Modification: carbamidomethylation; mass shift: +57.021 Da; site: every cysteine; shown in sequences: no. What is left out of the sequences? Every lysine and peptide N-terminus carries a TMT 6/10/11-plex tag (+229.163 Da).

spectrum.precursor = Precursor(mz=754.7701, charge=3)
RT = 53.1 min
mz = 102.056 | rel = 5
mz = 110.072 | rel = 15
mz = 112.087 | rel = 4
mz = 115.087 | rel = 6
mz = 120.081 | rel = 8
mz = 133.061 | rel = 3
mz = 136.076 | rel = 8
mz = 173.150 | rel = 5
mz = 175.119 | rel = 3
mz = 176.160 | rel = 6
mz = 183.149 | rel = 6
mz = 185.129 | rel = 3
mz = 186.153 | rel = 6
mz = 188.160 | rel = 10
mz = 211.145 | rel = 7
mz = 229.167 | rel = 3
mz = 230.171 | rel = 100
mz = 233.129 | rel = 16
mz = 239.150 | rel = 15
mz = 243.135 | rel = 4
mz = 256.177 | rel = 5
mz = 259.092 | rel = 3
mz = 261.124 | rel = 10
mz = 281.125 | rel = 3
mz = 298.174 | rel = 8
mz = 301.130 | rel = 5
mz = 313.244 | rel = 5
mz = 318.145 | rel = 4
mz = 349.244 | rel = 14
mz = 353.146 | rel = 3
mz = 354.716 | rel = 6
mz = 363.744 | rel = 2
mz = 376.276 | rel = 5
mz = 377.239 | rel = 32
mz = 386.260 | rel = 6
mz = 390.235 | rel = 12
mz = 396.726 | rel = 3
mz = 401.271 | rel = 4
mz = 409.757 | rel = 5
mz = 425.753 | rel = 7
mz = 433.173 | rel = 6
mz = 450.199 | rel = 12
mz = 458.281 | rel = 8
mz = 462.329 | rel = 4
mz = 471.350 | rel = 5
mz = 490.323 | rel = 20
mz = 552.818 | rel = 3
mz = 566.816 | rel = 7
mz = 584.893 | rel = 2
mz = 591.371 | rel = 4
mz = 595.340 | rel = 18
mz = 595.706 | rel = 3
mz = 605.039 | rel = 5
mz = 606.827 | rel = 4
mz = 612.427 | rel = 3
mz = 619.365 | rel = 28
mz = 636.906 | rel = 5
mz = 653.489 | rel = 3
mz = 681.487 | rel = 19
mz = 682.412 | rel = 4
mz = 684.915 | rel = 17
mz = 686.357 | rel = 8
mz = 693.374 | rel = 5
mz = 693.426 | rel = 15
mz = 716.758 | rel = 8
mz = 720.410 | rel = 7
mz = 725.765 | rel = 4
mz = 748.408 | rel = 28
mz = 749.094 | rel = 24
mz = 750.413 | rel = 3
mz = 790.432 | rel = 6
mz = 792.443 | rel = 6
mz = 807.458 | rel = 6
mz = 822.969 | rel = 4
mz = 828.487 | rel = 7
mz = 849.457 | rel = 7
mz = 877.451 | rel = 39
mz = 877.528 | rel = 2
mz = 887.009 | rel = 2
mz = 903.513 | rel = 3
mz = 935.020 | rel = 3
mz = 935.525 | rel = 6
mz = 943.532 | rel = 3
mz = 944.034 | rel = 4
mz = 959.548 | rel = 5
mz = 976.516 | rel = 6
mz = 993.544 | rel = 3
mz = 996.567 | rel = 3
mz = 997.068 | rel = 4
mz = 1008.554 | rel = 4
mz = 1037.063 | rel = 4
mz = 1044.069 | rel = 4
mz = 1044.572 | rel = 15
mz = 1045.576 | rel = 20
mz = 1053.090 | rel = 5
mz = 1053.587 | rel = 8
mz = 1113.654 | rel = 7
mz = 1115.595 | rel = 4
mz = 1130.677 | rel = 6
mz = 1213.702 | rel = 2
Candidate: FLEEEVRPLLKPYGN
Probability: 99%
Alternative assignments: nothing close
Mods: only the fixed ones; Chemical formula: C100[13C]8H170N22[15N]2O28; Theoretical neutral mass: 2261.2825 Da; Error: +2.6 ppm; Explained intensity: 56%; Source protein: Adenylosuccinate lyase (Adsl, P54822); Residues: 460-474; Observed mass: 2261.288 Da; Specificity: one end was not made by the enzyme; Residues whose order the peaks leave open: P8-L10, Y13-G14
Annotation: y1 at 133.06; y3 at 353.15; y4 at 450.20; y5 at 807.46; y8 at 1130.68; y10^2 at 693.43; y14^2 at 943.53; b1 at 377.24; b2 at 490.32; b3 at 619.37; b4 at 748.41; b5 at 877.45; b6 at 976.52; b7^2 at 566.82; y4-NH3 at 433.17; y5-NH3 at 790.43; y6-NH3 at 903.51; y8-NH3 at 1113.65; y10-NH3^2 at 684.92; y14-NH3^2 at 935.02; b7-NH3 at 1115.60; b8-NH3^2 at 606.83; a1 at 349.24; a2 at 462.33; a3 at 591.37; a4 at 720.41; a5 at 849.46; precursor-NH3^3 at 749.09; int PYG at 318.15; int PLLK at 681.49; E immonium at 102.06; R-NH3 immonium at 112.09; F immonium at 120.08; Y immonium at 136.08; cleaved tag at 230.17; y14-NH3^2 M+1 at 935.53; y14^2 M+1 at 944.03

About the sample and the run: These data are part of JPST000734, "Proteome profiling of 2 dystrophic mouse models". Sample: Mus musculus. Sample conditions: strain: C57BL/6 background; material: tibialis anterior muscle; health: mixed: healthy and Duchenne muscular dystrophy models; time: 80 weeks of age; multiplexed genotypes: wild type, mdx, mdx52 (3 mice each); fraction: IEF fraction 67. The proteins were cleaved with trypsin. MS instrument: Q Exactive | fragmentation: HCD.